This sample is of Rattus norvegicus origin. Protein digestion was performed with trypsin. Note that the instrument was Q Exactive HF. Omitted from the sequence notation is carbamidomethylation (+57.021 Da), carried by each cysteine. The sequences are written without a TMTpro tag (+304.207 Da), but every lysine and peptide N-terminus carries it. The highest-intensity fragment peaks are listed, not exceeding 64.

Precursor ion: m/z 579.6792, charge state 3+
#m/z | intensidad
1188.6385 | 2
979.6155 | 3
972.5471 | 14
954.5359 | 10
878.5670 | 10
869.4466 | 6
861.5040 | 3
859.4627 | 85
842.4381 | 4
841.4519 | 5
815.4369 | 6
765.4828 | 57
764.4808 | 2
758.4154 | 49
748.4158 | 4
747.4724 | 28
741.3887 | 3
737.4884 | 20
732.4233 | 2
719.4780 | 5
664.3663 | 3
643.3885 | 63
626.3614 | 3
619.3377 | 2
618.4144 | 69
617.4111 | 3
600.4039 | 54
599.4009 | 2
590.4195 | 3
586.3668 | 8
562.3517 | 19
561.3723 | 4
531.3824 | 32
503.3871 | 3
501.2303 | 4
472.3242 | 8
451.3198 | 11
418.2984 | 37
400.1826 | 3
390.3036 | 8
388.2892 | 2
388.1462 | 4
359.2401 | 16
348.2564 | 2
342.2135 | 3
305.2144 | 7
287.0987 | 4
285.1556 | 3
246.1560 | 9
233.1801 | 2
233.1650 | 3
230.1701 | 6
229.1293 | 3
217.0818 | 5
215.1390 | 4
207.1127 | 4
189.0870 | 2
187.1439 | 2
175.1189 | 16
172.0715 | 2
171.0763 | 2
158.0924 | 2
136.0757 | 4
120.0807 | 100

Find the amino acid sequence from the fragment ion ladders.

The precursor at m/z 579.6792 with charge 3+ has a neutral mass of 1736.016 Da.

y ladder as read from the C-terminus, with water plus a proton (19.018) as the base:
y1 175.1189: +156.1011 = R
y2 246.1560: +71.0371 = A
y3 359.2401: +113.0841 = L/I
y4 472.3242: +113.0841 = L/I
y5 586.3668: +114.0426 = N
y6 643.3885: +57.0217 = G
y7 758.4154: +115.0269 = D
y8 859.4627: +101.0473 = T
y9 972.5471: +113.0844 = L/I
Mass difference, last y ion to MH+: 764.48 = a stretch of undetermined residues

b series from the N-terminal end, starting value H+ (1.007):
b1 418.2984: +417.2911 = L/I with the terminal +304.21
b2 531.3824: +113.0840 = L/I
b3 618.4144: +87.0320 = S
b4 765.4828: +147.0684 = F
b5 878.5670: +113.0842 = L/I
b6 979.6155: +101.0485 = T

Record: peptide LISFLTDGNIIAR, matched; mass 1736.016 Da, calculated. The mass differences alone cannot distinguish L from I.

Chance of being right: 0.99
Labelled peaks:
120.0807: imm F
158.0924: y1-NH3+
172.0715: internal-GN
175.1189: y1+
187.1439: internal-LT-CO
189.0870: internal-TD-CO
215.1390: internal-LT
217.0818: internal-TD
229.1293: y2-NH3+
246.1560: y2+
285.1556: internal-GNI
287.0987: internal-DGN
305.2144: cleaved tag
342.2135: y3-NH3+
359.2401: y3+
388.1462: internal-TDGN
390.3036: a1+
400.1826: internal-DGNI
418.2984: b1+
472.3242: y4+
503.3871: a2+
531.3824: b2+
586.3668: y5+
590.4195: a3+
600.4039: b3-H2O+
618.4144: b3+
626.3614: y6-NH3+
643.3885: y6+
737.4884: a4+
741.3887: y7-NH3+
747.4724: b4-H2O+
758.4154: y7+
765.4828: b4+
841.4519: y8-H2O+
842.4381: y8-NH3+
859.4627: y8+
878.5670: b5+
954.5359: y9-H2O+
972.5471: y9+
979.6155: b6+
1188.6385: y11-H2O+